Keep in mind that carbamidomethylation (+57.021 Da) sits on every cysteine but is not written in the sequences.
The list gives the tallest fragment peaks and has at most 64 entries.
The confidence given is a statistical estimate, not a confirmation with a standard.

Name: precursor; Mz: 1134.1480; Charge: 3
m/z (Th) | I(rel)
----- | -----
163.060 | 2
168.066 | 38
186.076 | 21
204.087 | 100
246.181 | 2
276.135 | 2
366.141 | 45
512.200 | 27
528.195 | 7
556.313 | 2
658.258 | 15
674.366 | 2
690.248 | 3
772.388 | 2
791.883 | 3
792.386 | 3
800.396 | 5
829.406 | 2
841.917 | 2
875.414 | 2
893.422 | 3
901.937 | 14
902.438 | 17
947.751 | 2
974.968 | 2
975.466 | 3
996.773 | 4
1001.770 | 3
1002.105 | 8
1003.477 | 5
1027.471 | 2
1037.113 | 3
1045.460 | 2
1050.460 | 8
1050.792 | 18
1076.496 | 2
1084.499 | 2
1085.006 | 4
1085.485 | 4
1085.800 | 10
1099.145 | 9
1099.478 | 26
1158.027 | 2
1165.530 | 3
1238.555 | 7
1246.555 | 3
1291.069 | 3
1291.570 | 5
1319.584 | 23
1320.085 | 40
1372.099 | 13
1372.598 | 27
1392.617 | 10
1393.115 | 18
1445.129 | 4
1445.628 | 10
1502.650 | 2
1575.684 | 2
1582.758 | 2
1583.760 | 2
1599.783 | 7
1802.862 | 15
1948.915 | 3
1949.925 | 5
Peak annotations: -
Peptide call: not identified

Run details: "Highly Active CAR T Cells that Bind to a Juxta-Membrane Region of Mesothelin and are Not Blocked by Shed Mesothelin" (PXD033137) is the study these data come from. organism=Homo sapiens. The study maps the protease cleavage sites that release shed mesothelin (MSLN) from cells, to support an antibody and CAR T cells that bind the juxta-membrane region. Shed MSLN was immunoaffinity-purified from patient ascites, fractionated and trypsin-digested to identify its C-terminal ends by LC-MS. Conditions of this sample: extract: anti-MSLN affinity-purified shed MSLN, trypsin digest; fraction: fraction 4. Peptides were produced with trypsin as the protease. The instrument in this experiment was Orbitrap Fusion.